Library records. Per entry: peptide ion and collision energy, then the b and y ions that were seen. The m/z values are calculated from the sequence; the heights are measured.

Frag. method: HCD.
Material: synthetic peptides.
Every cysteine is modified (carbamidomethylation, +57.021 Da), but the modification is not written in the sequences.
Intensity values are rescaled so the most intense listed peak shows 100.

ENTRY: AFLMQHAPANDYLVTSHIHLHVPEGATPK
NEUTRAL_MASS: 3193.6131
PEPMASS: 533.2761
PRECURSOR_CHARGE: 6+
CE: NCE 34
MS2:
147.113,23 [y1]  219.113,38 [b2]  244.166,40 [y2]  332.197,14 [b3]  345.213,12 [y3]  350.187,42 [y7 2+]
416.250,7 [y4]  473.272,8 [y5]  484.245,10 [b9 2+]  541.958,18 [y15 3+]  574.981,42 [y16 3+]  598.779,16 [b11 2+]
612.676,16 [y17 3+]  699.367,100 [y7]  761.910,20 [y14 2+]  798.436,14 [y8]  812.434,23 [y15 2+]  861.968,17 [y16 2+]
935.495,13 [y9]  967.482,9 [b9]  1048.579,7 [y10]  1185.637,9 [y11]  1196.552,12 [b11]

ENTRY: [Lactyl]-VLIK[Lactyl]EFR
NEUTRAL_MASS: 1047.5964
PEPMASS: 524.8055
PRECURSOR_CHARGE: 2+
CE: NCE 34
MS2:
172.097,7 [b1]  175.119,10 [y1]  285.181,30 [b2]  322.187,22 [y2]  326.177,4 [y4 2+]  382.719,12 [y5 2+]
398.265,4 [b3]  439.261,3 [y6 2+]  451.230,26 [y3]  598.381,1 [b4]  651.346,100 [y4]  764.430,64 [y5]
877.514,36 [y6]

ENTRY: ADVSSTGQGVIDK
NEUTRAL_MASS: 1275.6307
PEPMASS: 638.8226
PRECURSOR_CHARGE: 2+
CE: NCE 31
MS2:
147.113,34 [y1]  187.071,41 [b2]  262.140,31 [y2]  286.140,33 [b3]  330.190,3 [y6 2+]  373.172,18 [b4]
375.224,41 [y3]  409.224,1 [y8 2+]  452.740,1 [y9 2+]  460.204,3 [b5]  474.292,7 [y4]  496.256,3 [y10 2+]
531.314,23 [y5]  545.791,1 [y11 2+]  561.251,1 [b6]  603.304,1 [y12 2+]  659.372,11 [y6]  716.394,39 [y7]
746.332,2 [b8]  803.353,2 [b9]  817.441,46 [y8]  902.421,1 [b10]  904.473,55 [y9]  991.505,100 [y10]
1015.505,1 [b11]  1090.574,7 [y11]  1130.532,1 [b12]  1205.601,2 [y12]

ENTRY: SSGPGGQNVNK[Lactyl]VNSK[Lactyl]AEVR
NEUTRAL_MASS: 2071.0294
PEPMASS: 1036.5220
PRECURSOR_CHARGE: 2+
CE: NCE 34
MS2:
175.119,32 [y1]  274.187,19 [y2]  403.230,19 [y3]  474.267,23 [y4]  674.383,16 [y5]  761.415,35 [y6]
875.458,96 [y7]  920.979,23 [y16 2+]  949.490,12 [y17 2+]  974.527,67 [y8]  1174.643,41 [y9]  1288.686,100 [y10]
1387.754,33 [y11]  1501.797,39 [y12]  1743.898,12 [y15]

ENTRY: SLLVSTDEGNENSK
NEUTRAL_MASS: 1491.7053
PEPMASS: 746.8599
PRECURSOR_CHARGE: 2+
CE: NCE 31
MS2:
147.113,7 [y1]  201.123,100 [b2]  234.145,5 [y2]  314.207,70 [b3]  348.188,9 [y3]  413.276,8 [b4]
477.230,5 [y4]  497.210,3 [y9 2+]  500.308,1 [b5]  591.273,3 [y5]  601.356,1 [b6]  648.295,14 [y6]
777.337,15 [y7]  892.364,18 [y8]  993.412,20 [y9]  1016.490,1 [b10]  1080.444,75 [y10]  1145.532,1 [b11]
1179.512,27 [y11]  1292.596,9 [y12]  1346.607,1 [b13]

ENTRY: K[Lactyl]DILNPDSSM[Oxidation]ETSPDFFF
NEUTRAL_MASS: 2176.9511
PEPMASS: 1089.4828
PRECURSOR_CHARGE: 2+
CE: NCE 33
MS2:
166.086,8 [y1]  313.155,30 [y2]  316.150,59 [b2]  429.234,100 [b3]  460.223,3 [y3]  542.318,19 [b4]
656.361,33 [b5]  672.303,26 [y5]  753.414,2 [b6]  759.335,5 [y6]  868.441,4 [b7]  955.473,5 [b8]
1042.505,3 [b9]  1189.541,2 [b10]  1318.583,5 [b11]  1506.663,4 [b13]

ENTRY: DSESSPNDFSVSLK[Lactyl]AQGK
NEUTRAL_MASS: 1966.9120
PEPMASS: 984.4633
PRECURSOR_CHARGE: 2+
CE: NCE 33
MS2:
147.113,11 [y1]  203.066,26 [b2]  204.134,37 [y2]  332.109,20 [b3]  332.193,30 [y3]  403.230,72 [y4]
419.141,9 [b4]  603.346,58 [y5]  716.430,28 [y6]  731.880,39 [y13 2+]  775.396,4 [y14 2+]  803.462,100 [y7]
902.531,38 [y8]  989.563,68 [y9]  1136.631,35 [y10]  1251.658,27 [y11]  1365.701,18 [y12]  1462.754,98 [y13]
1549.786,11 [y14]

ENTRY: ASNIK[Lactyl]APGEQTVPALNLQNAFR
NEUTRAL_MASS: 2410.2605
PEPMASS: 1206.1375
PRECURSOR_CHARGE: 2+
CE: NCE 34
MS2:
175.119,22 [y1]  273.119,16 [b3]  322.187,6 [y2]  386.203,16 [b4]  393.224,4 [y3]  507.267,3 [y4]
586.320,17 [b5]  657.357,13 [b6]  748.410,7 [y6]  862.453,9 [y7]  975.537,6 [y8]  1143.627,100 [y10]
1242.695,11 [y11]  1343.743,13 [y12]  1471.802,9 [y13]  1657.866,8 [y15]  1754.918,66 [y16]  1825.956,17 [y17]